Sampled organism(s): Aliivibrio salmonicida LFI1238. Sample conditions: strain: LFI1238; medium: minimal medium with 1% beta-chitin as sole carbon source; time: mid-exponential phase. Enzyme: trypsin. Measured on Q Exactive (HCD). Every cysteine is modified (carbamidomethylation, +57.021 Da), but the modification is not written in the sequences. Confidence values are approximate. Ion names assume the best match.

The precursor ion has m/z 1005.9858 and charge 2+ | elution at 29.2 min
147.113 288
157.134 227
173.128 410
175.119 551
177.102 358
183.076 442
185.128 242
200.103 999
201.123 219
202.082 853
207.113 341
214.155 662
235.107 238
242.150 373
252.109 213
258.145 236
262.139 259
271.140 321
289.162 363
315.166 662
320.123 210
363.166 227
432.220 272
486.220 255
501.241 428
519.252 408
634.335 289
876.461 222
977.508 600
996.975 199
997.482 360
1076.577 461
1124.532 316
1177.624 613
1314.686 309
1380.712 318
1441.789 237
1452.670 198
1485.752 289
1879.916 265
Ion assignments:
y1: 175.119
a2: 207.113
b2: 235.107
int TGV: 258.145
b3: 363.166
y6: 634.335
y8: 876.461
y9: 977.508
p-18(2+): 996.975
p-17(2+): 997.482
y10: 1076.577
y11: 1177.624
y12: 1314.686
y14: 1485.752
Best match: SFQYGNHTVTLETGVMAR (confidence 0.99)
Chemical formula: C87H135N25O28S
Backbone bonds with an ion: 10 of 17
Source protein: Polyribonucleotide nucleotidyltransferase (pnp, B6ENE6)
Location: 9-26